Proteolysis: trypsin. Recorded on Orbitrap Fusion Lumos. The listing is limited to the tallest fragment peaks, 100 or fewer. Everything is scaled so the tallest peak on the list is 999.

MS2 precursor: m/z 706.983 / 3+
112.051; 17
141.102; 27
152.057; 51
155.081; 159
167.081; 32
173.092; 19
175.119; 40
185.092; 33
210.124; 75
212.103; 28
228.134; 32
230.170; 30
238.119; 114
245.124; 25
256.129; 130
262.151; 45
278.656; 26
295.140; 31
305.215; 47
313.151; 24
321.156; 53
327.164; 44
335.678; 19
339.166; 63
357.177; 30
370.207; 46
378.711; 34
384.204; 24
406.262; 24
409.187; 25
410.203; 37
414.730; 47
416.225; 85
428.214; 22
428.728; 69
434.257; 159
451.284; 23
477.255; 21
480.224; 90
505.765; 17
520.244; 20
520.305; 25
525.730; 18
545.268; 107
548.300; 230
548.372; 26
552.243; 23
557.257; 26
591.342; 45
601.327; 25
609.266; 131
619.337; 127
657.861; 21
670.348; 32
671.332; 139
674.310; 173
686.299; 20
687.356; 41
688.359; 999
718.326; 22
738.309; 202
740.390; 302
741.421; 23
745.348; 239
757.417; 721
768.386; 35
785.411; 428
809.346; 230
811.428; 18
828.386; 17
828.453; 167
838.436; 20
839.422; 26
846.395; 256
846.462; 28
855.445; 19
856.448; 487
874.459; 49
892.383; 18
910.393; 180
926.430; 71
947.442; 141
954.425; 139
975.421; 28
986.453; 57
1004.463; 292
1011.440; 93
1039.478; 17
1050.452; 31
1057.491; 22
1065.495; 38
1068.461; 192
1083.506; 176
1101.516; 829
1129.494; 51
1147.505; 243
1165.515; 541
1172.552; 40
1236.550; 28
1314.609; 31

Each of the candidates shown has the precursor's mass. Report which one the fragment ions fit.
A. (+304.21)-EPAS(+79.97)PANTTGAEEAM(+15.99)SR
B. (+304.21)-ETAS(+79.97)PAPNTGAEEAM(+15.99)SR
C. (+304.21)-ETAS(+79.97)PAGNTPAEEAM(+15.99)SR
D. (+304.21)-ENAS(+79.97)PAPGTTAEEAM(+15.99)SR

Select D ((+304.21)-ENAS(+79.97)PAPGTTAEEAM(+15.99)SR).

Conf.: secure, 99%
Assignments: 155.081 [int(PG)] | 173.092 [int(TA)] | 175.119 [y1] | 238.119 [int(PGT-H2O)] | 245.124 [y2-NH3] | 256.129 [int(PGT)] | 262.151 [y2] | 305.215 [intact tag] | 327.164 [int(APGT)] | 357.177 [int(PGTT)] | 406.262 [a1] | 409.187 [y3] | 416.225 [y4-CH4SO] | 428.214 [int(PGTTA)] | 434.257 [b1] | 480.224 [y4] | 520.305 [a2] | 525.730 [y10-H2O++] | 545.268 [y5-CH4SO] | 548.300 [b2] | 557.257 [int(PGTTAE)] | 591.342 [a3] | 601.327 [b3-H2O] | 609.266 [y5] | 619.337 [b3] | 674.310 [y6-CH4SO] | 688.359 [b4-H3PO4] | 738.309 [y6] | 745.348 [y7-CH4SO] | 785.411 [b5-H3PO4] | 809.346 [y7] | 846.395 [y8-CH4SO] | 856.448 [b6-H3PO4] | 892.383 [y8-H2O] | 910.393 [y8] | 926.430 [a6] | 947.442 [y9-CH4SO] | 954.425 [b6] | 1004.463 [y10-CH4SO] | 1011.440 [y9] | 1050.452 [y10-H2O] | 1068.461 [y10] | 1101.516 [y11-CH4SO] | 1147.505 [y11-H2O] | 1165.515 [y11] | 1172.552 [y12-CH4SO] | 1236.550 [y12]